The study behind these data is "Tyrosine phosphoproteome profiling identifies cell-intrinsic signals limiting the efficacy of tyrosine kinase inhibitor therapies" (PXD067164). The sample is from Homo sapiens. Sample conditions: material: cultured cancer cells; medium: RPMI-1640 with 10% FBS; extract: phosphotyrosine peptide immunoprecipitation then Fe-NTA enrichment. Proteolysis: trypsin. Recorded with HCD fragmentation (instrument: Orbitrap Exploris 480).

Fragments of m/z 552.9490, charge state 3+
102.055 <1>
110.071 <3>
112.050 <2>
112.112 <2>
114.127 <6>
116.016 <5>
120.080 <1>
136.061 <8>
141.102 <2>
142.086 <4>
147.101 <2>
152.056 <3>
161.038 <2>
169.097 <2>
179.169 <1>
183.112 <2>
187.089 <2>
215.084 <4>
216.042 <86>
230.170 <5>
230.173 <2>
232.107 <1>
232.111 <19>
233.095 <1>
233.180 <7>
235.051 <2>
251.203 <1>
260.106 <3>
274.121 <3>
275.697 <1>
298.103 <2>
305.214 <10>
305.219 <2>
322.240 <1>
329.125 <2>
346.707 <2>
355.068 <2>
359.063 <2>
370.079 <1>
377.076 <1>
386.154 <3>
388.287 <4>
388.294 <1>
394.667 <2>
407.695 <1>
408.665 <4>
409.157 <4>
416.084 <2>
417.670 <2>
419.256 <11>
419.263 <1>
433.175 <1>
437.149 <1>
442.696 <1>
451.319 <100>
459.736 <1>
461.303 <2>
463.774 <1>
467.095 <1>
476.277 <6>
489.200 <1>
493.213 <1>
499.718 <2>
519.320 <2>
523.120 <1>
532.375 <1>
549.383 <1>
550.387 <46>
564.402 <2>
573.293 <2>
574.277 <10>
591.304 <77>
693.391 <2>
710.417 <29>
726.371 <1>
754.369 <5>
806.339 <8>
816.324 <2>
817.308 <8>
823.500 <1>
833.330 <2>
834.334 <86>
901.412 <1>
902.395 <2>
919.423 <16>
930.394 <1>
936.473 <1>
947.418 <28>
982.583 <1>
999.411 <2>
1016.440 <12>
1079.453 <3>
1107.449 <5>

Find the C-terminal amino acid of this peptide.
Lysine (K).

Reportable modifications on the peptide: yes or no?
Yes: a TMTpro tag on the N-terminus, phosphorylation on Y4, carbamidomethylation on C6 and a TMTpro tag on K8.

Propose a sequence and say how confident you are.
(+304.21)-NGDY(+79.97)LC(+57.02)VK(+304.21)
How sure: 99%
Could also be: none found

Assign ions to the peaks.
451.319	y1
550.387	y2
275.697	y2++
710.417	y3
823.500	y4
419.256	b1
476.277	b2
591.304	b3
834.334	b4
947.418	b5
1107.449	b6
532.375	y2-H2O
693.391	y3-NH3
573.293	b3-H2O
574.277	b3-NH3
816.324	b4-H2O
817.308	b4-NH3
930.394	b5-NH3
806.339	a4
919.423	a5
1079.453	a6
232.111	internal C(+57.02)V-CO
260.106	internal C(+57.02)V
274.121	internal LC(+57.02)
359.063	internal DY(+79.97)
416.084	internal GDY(+79.97)
216.042	immonium Y(ph)
305.214	tag ion